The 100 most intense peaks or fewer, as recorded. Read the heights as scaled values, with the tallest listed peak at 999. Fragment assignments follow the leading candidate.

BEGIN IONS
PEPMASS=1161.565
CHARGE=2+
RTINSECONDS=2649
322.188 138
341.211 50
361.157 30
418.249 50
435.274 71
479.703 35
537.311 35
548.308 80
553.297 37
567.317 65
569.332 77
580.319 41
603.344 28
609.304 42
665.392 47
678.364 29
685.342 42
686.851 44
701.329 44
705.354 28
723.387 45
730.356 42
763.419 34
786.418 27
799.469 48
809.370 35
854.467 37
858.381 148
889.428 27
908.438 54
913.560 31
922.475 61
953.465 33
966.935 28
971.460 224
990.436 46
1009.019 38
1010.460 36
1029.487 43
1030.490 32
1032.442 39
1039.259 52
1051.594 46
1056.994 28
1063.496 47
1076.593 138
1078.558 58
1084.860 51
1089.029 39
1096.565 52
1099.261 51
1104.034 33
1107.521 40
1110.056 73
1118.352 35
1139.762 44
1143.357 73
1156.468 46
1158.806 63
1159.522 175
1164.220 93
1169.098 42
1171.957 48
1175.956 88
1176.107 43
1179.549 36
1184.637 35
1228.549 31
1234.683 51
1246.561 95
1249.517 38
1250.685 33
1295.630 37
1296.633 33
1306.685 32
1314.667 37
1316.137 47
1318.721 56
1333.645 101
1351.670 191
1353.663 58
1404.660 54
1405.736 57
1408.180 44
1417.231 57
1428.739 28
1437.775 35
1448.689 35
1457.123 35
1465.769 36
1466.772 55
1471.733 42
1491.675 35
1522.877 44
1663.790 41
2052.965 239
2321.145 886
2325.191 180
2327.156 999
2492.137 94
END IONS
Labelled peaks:
322.188	y2
418.249	y3-NH3
435.274	y3
665.392	y5
858.381	b8
953.465	b9-H2O
971.460	b9
1010.460	b10-H2O
1076.593	y8
1159.522	b11
1228.549	b12-H2O
1246.561	b12
1333.645	y11-H2O
1351.670	y11
2052.965	y18
Top candidate: [Carbamidomethyl]-IVEGSDAEIGMSPWQVMLFR (less likely, 35%)
Precursor neutral mass: 2321.115 Da

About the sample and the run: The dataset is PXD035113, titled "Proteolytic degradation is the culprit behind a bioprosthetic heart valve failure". Sample origin: Homo sapiens. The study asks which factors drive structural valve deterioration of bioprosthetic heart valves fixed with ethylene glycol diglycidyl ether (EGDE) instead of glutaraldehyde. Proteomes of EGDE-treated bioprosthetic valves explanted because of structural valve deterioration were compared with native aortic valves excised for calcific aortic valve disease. Proteins were cut into peptides with trypsin. Which instrument? maXis.